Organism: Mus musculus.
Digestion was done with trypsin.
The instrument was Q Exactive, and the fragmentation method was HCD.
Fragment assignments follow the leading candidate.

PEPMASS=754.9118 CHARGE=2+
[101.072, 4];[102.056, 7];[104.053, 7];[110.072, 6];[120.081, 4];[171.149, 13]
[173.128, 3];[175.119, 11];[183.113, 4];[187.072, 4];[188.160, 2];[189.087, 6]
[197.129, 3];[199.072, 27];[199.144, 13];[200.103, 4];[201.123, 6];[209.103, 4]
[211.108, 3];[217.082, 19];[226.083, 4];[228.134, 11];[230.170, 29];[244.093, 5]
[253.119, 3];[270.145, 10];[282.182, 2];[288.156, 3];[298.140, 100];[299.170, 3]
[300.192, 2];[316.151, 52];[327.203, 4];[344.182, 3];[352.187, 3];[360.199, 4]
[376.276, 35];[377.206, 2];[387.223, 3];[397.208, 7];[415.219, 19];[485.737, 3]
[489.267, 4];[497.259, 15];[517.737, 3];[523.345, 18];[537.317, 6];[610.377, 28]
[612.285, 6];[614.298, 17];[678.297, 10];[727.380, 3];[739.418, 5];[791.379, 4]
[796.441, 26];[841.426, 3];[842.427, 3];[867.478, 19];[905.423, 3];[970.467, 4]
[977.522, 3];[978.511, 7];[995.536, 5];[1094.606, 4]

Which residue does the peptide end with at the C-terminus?
Lysine (K).

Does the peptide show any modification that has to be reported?
Yes, the peptide has a TMT 6/10/11-plex tag on K12.

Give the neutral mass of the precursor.
The calculation (m/z − 1.00728) × 2 returns 1507.809 Da.

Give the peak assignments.
* 101.072 = Q immonium
* 102.056 = E immonium
* 120.081 = F immonium
* 171.149 = internal VV-CO
* 173.128 = internal TV-CO
* 183.113 = internal TV-H2O
* 187.072 = internal GE
* 189.087 = a(2)
* 199.072 = b(2)-H2O
* 199.144 = internal VV
* 200.103 = internal QA
* 201.123 = internal TV
* 217.082 = b(2)
* 228.134 = internal VQ
* 230.170 = intact tag
* 282.182 = internal TVV-H2O
* 288.156 = a(3)
* 298.140 = b(3)-H2O
* 299.170 = internal VQA
* 300.192 = internal TVV
* 316.151 = b(3)
* 327.203 = internal VVQ
* 376.276 = y(1)
* 387.223 = a(4)
* 397.208 = b(4)-H2O
* 415.219 = b(4)
* 489.267 = y(7)-H2O 2+
* 523.345 = y(2)
* 610.377 = y(3)
* 739.418 = y(4)
* 796.441 = y(5)
* 867.478 = y(6)
* 977.522 = y(7)-H2O
* 978.511 = y(7)-NH3
* 995.536 = y(7)
* 1094.606 = y(8)

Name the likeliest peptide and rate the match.
DTVVVQAGESFK(tmt)
Estimated confidence: very high
Alternatives: none

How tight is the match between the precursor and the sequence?
m/z (calc) = 754.9115; error = +0.4 ppm.

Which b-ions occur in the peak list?
b2, b3 and b4.

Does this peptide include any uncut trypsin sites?
Count: 0.

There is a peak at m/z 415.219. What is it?
The identity of the m/z 415.219 peak is b(4): the first 4 residues (DTVV), charge 1+.